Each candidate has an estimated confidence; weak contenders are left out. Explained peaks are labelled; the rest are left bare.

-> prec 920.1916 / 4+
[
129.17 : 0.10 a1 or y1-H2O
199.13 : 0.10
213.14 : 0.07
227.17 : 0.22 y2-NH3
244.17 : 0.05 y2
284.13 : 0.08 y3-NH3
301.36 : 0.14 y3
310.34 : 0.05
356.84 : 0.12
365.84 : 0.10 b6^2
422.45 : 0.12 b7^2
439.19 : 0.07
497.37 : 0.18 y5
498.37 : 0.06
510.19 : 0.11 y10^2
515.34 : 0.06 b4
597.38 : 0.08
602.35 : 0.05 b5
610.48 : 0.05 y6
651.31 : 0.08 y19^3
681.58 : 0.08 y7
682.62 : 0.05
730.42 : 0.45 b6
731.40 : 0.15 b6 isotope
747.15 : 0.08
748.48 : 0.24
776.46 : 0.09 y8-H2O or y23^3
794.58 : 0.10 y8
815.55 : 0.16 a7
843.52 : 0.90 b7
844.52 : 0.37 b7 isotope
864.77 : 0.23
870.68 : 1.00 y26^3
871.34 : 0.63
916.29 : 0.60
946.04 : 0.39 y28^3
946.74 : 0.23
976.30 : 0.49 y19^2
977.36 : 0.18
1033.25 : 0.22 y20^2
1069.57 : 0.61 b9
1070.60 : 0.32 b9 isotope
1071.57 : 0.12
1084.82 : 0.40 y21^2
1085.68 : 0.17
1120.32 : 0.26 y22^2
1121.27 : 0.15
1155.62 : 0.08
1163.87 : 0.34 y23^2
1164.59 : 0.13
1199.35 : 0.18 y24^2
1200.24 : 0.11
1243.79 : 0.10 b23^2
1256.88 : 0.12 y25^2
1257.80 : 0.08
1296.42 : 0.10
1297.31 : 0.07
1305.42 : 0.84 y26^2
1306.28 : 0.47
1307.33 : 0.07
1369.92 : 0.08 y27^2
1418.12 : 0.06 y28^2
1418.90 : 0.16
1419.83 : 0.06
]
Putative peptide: RTEQSQLPEPDASACNPSSSREDSSHSLALPVGPK (0.99)
Calculated mass: 3676.7387 Da
Matched intensity: 67%
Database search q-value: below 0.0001
Source protein: Junctional cadherin 5-associated protein (Jcad, Q5DTX6)
Residues: 1087-1121
Taxon: Mus musculus
Observed mass: 3676.737 Da

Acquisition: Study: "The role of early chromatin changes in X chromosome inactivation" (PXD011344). Species: Mus musculus. The sample: strain: TX1072 female embryonic stem cell line or derived clone; material: embryonic stem cell nuclear extract; extract: anti-FLAG immunoprecipitation, on-bead digest. Protein digestion was performed with trypsin. Spectra were acquired by HCD fragmentation; the instrument was Orbitrap Fusion. Fragment m/z values are accurate only to about 0.5.